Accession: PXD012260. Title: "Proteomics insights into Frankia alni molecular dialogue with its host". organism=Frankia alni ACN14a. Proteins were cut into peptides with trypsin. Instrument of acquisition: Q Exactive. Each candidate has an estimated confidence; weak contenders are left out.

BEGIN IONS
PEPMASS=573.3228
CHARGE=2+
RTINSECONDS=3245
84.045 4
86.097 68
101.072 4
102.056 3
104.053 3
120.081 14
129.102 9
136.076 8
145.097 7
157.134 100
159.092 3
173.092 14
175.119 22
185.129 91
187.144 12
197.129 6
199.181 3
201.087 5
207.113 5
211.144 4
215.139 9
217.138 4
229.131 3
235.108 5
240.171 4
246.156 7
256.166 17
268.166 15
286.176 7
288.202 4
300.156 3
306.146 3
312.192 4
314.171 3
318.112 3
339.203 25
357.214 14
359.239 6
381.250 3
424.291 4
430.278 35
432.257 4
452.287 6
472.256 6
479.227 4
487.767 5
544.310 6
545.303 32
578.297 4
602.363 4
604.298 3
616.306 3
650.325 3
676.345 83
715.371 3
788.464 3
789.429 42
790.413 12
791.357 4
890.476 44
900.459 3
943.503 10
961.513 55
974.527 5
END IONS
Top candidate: ALATIMDAIAR - very strong, 99%
Modified residues: none
Molecular formula: C49H88N14O15S
Precursor error: +3.2 ppm
Intensity explained: 83%
Protein: Oxidoreductase (FRAAL4891, Q0RG57)
Organism: Frankia alni
Neutral mass: 1144.631 Da
Residues the ladder does not order: A1-L2
Matched peaks: 86.097 [immonium L/I], 104.053 [immonium M], 145.097 [int AT-CO], 157.134 [a2], 173.092 [int AT], 175.119 [y1], 185.129 [b2], 187.144 [int TI-CO], 197.129 [int TI-H2O], 215.139 [int TI], 229.131 [y2-NH3], 246.156 [y2], 256.166 [b3], 268.166 [int LAT-H2O], 286.176 [int LAT], 300.156 [int DAI], 318.112 [int MDA], 339.203 [b4-H2O], 357.214 [b4], 359.239 [y3], 430.278 [y4], 452.287 [b5-H2O], 472.256 [y9-H2O++], 545.303 [y5], 676.345 [y6], 789.429 [y7], 890.476 [y8], 943.503 [y9-H2O], 961.513 [y9]